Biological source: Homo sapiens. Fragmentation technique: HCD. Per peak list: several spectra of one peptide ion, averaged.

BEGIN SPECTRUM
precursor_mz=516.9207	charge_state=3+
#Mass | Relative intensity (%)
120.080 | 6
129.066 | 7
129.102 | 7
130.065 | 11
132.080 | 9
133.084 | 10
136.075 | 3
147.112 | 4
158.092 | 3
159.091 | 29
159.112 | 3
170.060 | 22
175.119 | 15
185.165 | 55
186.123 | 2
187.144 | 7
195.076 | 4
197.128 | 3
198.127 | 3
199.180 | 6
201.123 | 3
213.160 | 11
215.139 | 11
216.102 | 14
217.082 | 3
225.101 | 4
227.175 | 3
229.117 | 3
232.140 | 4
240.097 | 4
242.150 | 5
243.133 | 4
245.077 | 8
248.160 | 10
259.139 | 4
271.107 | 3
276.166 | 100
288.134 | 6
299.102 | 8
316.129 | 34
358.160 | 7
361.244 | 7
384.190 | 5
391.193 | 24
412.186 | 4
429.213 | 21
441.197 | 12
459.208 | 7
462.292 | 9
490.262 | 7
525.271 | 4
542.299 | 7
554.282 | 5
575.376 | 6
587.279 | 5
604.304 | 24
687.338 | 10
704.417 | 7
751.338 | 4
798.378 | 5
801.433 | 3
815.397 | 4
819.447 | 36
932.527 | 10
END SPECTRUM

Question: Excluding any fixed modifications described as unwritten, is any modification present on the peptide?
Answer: Yes - oxidation on M7.

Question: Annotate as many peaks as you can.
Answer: 175.119 y1, 276.166 y2, 391.193 y3, 490.262 y4, 604.304 y5, 751.338 y6, 316.129 b2, 429.213 b3, 542.299 b4, 158.092 y1-NH3, 259.139 y2-NH3, 587.279 y5-NH3, 687.338 y6-CH4SO, 815.397 y7-CH4SO, 288.134 a2, 199.180 internal LL-CO, 215.139 internal EL-CO, 217.082 internal DT, 227.175 internal LL, 242.150 internal LQ, 243.133 internal EL, 159.091 immonium W

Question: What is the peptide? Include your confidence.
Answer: WELLQQM(ox)NVDTR
Est. probability: 0.99